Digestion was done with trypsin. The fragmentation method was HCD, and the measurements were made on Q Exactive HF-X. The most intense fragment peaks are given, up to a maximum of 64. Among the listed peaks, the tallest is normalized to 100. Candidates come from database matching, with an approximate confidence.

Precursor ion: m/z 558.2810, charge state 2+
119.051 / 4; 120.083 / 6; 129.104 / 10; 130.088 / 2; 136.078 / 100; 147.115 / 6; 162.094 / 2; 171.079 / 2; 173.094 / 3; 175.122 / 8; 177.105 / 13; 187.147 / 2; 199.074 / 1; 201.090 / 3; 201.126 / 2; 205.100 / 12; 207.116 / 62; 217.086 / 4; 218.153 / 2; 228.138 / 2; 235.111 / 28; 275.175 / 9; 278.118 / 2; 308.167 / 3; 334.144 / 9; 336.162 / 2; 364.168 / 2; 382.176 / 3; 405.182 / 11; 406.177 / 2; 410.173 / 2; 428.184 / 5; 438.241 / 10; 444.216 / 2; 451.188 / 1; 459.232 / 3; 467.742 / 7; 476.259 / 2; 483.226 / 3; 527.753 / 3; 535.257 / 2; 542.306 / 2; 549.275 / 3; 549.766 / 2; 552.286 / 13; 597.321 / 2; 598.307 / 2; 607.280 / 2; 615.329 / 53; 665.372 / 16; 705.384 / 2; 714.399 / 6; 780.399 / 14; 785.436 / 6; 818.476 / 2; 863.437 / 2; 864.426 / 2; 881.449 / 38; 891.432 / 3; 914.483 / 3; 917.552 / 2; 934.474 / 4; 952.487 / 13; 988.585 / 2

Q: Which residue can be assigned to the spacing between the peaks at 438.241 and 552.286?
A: The gap comes to 114.045. The residue that fits is asparagine (N), residue mass 114.043.

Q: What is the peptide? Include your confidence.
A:
* YATDINYGAK: 0.99

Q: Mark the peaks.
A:
129.104 → y1-H2O
130.088 → y1-NH3
136.078 → imm. Y
147.115 → y1
173.094 → internal AT
199.074 → internal TD-H2O
201.126 → y2-NH3
207.116 → a2
217.086 → internal TD
218.153 → y2
228.138 → internal IN
235.111 → b2
275.175 → y3
278.118 → internal NY
308.167 → a3
336.162 → b3
406.177 → internal NYGA
438.241 → y4
444.216 → internal TDIN
451.188 → b4
467.742 → y9-H2O 2+
535.257 → y5-NH3
549.275 → precursor-H2O 2+
549.766 → precursor-NH3 2+
552.286 → y5
665.372 → y6
780.399 → y7
863.437 → y8-H2O
864.426 → y8-NH3
881.449 → y8
934.474 → y9-H2O
952.487 → y9

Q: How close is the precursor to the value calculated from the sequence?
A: The calculated m/z is 558.2720, so the error is +16.1 ppm.